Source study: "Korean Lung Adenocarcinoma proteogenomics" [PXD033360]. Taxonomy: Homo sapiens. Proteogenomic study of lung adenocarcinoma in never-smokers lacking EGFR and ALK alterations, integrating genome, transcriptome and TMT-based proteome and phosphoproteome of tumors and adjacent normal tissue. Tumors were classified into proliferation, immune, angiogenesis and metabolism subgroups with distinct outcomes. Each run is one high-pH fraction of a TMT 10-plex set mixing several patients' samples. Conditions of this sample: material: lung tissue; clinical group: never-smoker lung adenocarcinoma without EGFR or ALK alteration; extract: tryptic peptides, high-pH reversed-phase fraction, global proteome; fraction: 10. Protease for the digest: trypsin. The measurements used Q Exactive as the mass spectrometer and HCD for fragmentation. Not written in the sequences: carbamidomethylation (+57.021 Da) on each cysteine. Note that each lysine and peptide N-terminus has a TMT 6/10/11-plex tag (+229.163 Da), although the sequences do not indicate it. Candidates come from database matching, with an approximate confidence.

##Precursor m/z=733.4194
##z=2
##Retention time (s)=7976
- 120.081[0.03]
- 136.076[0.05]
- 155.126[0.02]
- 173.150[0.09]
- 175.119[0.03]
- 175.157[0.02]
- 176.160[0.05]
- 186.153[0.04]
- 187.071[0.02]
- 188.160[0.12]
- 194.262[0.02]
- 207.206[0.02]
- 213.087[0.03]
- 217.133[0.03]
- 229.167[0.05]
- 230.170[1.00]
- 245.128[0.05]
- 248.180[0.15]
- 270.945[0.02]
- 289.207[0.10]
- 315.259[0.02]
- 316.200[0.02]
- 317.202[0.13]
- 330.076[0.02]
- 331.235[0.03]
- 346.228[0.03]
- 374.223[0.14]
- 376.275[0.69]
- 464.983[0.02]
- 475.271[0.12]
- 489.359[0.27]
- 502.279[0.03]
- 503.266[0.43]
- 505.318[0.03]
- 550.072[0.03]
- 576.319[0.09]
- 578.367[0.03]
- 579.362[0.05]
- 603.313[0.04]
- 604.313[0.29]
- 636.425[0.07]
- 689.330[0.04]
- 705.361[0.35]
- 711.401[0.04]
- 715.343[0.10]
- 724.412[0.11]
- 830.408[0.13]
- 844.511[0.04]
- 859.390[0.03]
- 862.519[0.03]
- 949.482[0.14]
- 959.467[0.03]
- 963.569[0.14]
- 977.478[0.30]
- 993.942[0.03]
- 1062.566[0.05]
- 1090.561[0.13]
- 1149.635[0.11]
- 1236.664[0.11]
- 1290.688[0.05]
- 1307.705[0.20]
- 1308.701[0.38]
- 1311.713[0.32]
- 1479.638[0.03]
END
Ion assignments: 376.275 y1 +K, 489.359 y2 +L, 636.425 y3 +F, 862.519 y5 +EP, 963.569 y6 +T, 1149.635 y8 +GE, 317.202 b1 +S, 374.223 b2 +G, 503.266 b3 +E, 604.313 b4 +T, 830.408 b6 +EP, 977.478 b7 +F, 1090.561 b8 +L, 844.511 y5-H2O, 715.343 b5-H2O, 959.467 b7-H2O, 289.207 a1, 346.228 a2, 475.271 a3, 576.319 a4, 949.482 a7, 1062.566 a8, 724.412 precursor-H2O++, 187.071 internal GE, 217.133 internal PF-CO, 245.128 internal PF, 120.081 F immonium, 230.170 tag ion
Likeliest peptide: SGETEPFLK
ID confidence: confident, 99%
PTMs: only the fixed ones | Chemical formula: C61[13C]8H110N12[15N]2O20 | Monoisotopic mass: 1464.8230 Da | Bonds covered: 7 of 8 | Protein match: B-cell CLL/lymphoma 9-like protein (BCL9L, Q86UU0) | Organism: Homo sapiens | Order taken from the database: E5-P6